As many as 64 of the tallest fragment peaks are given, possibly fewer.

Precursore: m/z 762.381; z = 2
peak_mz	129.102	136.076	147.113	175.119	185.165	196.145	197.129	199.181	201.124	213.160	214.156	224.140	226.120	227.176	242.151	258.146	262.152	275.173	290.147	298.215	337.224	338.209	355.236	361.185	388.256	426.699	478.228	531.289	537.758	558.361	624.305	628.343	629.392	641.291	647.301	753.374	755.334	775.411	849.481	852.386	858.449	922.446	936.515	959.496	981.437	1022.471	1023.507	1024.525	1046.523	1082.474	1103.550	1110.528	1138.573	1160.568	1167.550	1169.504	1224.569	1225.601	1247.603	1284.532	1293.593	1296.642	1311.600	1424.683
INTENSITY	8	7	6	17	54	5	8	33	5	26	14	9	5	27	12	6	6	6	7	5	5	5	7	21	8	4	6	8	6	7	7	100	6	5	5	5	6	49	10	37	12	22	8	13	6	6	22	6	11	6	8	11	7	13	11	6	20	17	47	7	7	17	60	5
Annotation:
  175.12 y_1
  290.15 y_2
  361.19 y_3
  531.29 y_5
  628.34 y_6
  775.41 y_7
  922.45 y_8
  1110.53 y_10
  1167.55 y_11
  1224.57 y_12
  1311.60 y_13
  1424.68 y_14
  213.16 b_2
  858.45 y_8-64
  959.50 y_9-64
  1046.52 y_10-64
  1103.55 y_11-64
  1160.57 y_12-64
  1247.60 y_13-64
  1293.59 y_13-18
  647.30 y_13-18^2
  185.17 a_2
  753.37 parent-18^2
  201.12 internal LS
  242.15 internal GIA
  258.15 internal LSG
Peptide: VLSGGSTM(+15.99)FPGIADR
Estimated probability: 0.99
Modifications: oxidation on M8; Molecular formula: C65H106N18O22S; Intensity explained: 60%; Cleavages seen: 12 of 14; Neutral mass: 1522.747 Da; Specificity: one end was not made by the enzyme

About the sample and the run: The digesting enzyme was trypsin. Recorded on Orbitrap Fusion Lumos.